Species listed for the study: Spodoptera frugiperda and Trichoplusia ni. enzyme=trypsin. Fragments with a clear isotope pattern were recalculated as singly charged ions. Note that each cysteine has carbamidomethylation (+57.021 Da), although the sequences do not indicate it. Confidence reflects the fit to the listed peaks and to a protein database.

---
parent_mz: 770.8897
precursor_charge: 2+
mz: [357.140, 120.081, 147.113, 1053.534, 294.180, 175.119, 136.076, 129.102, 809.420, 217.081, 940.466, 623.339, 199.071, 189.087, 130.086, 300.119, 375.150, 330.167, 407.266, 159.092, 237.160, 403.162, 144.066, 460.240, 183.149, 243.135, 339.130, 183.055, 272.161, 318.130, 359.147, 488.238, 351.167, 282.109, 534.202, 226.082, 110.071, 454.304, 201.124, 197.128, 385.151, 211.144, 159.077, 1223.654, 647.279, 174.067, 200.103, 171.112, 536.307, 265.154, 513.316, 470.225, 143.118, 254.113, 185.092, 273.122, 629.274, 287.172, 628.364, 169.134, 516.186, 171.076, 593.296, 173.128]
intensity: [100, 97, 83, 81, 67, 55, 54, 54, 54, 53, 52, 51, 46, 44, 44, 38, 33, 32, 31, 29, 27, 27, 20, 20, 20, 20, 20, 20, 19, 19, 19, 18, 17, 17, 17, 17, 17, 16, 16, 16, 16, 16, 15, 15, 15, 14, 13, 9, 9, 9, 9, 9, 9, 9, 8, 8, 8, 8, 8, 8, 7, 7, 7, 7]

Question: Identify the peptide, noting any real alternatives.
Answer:
- DTTGILMWSEIFK, confident

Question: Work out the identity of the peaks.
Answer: 120.081 imm. F; 129.102 y1-H2O+; 130.086 y1-NH3+; 143.118 int GI-CO; 147.113 y1+; 159.077 int TG; 159.092 imm. W; 171.112 int GI; 189.087 a2+; 199.071 b2-H2O+; 217.081 b2+; 243.135 int EI; 272.161 int TGI; 294.180 y2+; 300.119 b3-H2O+; 318.130 b3+; 330.167 int SEI; 357.140 b4-H2O+; 375.150 b4+; 385.151 int WSE-H2O; 403.162 int WSE; 407.266 y3+; 460.240 a5+; 470.225 b5-H2O+; 488.238 b5+; 534.202 int MWSE; 536.307 y4+; 623.339 y5+; 809.420 y6+; 940.466 y7+; 1053.534 y8+; 1223.654 y10+

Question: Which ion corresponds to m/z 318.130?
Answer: m/z 318.130: b3+, the first 3 residues (DTT), charge 1+.

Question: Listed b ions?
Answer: b2, b3, b4 and b5.

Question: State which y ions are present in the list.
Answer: y1, y2, y3, y4, y5, y6, y7, y8 and y10.